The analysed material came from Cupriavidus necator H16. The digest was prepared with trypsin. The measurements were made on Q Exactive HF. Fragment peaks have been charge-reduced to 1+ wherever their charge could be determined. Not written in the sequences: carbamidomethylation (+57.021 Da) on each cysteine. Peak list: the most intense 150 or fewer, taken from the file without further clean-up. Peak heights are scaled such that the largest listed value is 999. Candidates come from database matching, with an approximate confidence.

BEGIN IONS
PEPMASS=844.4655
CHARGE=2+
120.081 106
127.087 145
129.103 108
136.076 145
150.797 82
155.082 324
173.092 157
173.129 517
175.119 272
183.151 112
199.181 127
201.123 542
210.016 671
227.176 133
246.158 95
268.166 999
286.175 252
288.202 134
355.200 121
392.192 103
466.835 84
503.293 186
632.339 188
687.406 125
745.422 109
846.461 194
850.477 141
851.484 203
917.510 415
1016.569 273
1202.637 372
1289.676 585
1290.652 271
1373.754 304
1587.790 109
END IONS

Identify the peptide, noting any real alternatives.
ATLLSGEVATIEGSALR (prob. 99%)

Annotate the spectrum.
y1 175.12
y2 288.20
y5 503.29
y6 632.34
y7 745.42
y8 846.46
y9 917.51
y10 1016.57
y12 1202.64
y13 1289.68
b2 173.09
b3 286.18
b2-H2O 155.08
b3-H2O 268.17
int(LS-CO) 173.13
int(LL-CO) 199.18
int(LS) 201.12
int(LL) 227.18

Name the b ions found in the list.
b2 and b3.

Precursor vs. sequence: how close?
Theoretical m/z 844.4649; mass error +0.7 ppm.

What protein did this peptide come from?
Penicillin-binding protein 1A (E6A55_17555, A0AAE6DH79), residues 380 to 396; it is shared, with other genes numbering 1.